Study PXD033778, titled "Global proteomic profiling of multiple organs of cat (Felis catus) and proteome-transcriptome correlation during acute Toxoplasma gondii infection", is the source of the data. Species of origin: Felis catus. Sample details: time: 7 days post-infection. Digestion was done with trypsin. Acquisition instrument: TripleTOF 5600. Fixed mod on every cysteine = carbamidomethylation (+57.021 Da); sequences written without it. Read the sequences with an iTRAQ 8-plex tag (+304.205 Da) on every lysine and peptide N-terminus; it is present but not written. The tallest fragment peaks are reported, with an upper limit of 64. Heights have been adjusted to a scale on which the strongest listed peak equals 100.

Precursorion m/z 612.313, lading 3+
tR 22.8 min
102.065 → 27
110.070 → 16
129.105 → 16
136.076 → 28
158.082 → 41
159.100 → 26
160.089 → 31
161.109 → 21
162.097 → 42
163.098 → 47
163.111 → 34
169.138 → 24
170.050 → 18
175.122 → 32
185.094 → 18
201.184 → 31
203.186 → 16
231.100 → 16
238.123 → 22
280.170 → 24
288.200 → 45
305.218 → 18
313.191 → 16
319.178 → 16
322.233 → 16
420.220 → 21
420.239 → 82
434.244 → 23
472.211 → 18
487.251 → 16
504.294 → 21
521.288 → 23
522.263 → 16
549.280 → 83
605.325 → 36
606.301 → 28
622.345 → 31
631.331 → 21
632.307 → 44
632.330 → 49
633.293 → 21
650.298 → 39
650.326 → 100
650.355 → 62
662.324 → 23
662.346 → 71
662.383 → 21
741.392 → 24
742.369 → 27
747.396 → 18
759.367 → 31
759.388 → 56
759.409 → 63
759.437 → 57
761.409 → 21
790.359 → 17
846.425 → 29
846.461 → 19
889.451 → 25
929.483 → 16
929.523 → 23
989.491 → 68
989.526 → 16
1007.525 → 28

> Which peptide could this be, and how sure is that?
DETPVTEPGTSELR
Confidence in the match: confident, 99%

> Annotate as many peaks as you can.
175.122 -> y1 | 288.200 -> y2 | 605.325 -> y5 | 662.346 -> y6 | 759.409 -> y7 | 989.491 -> y9 | 420.239 -> b1 | 549.280 -> b2 | 650.326 -> b3 | 747.396 -> b4 | 846.461 -> b5 | 487.251 -> y4-NH3 | 741.392 -> y7-H2O | 742.369 -> y7-NH3 | 632.330 -> b3-H2O | 929.483 -> b6-H2O | 521.288 -> a2 | 622.345 -> a3 | 606.301 -> prec-H2O 3+

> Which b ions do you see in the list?
b1, b2, b3, b4 and b5.

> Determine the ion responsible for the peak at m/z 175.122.
The ion y1 gives the peak at m/z 175.122; it corresponds to the last residue (R), charge 1+.